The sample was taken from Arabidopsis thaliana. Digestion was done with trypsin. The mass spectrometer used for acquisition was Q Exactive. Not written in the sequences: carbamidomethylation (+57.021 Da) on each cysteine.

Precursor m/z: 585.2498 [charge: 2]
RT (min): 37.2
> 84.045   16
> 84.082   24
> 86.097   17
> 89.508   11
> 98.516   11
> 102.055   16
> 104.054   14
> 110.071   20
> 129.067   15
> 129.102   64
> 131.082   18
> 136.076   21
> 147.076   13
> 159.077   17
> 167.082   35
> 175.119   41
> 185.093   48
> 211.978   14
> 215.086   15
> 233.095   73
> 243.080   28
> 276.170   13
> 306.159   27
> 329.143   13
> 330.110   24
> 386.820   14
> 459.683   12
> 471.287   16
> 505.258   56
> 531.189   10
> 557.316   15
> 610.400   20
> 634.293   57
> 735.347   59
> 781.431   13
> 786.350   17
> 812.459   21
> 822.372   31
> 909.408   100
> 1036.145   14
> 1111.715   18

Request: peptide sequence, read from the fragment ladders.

Precursor m/z 585.2498 at 2+ works out to 1168.485 Da neutral mass.

y ions read from the C-terminal end; the starting point is water plus a proton (19.018):
y1 175.119: +156.101 = R
y2 306.159: +131.040 = M
y4 505.258: +199.099 = a gap that could be A + Q
y5 634.293: +129.035 = E
y6 735.347: +101.054 = T
y7 822.372: +87.025 = S
y8 909.408: +87.036 = S
Last y -> MH+ (whole peptide): 260.08 = a gap that could be E + M

That gives [gap 260.08]SSTE[gap 199.099]MR; these steps do not settle the rest.

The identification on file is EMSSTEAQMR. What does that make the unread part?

The gap of 260.08 is EM, calculated 260.083.
The gap of 199.099 is AQ, calculated 199.096.
Whole peptide: calculated 1168.485 Da, measured 1168.485.

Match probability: 99%
Annotated peaks: 84.045 (imm E-H2O), 102.055 (a1), 104.054 (imm M), 175.119 (y1), 233.095 (a2), 243.080 (b2-H2O), 306.159 (y2), 329.143 (internal-EAQ), 330.110 (b3-H2O), 505.258 (y4), 634.293 (y5), 735.347 (y6), 822.372 (y7), 909.408 (y8)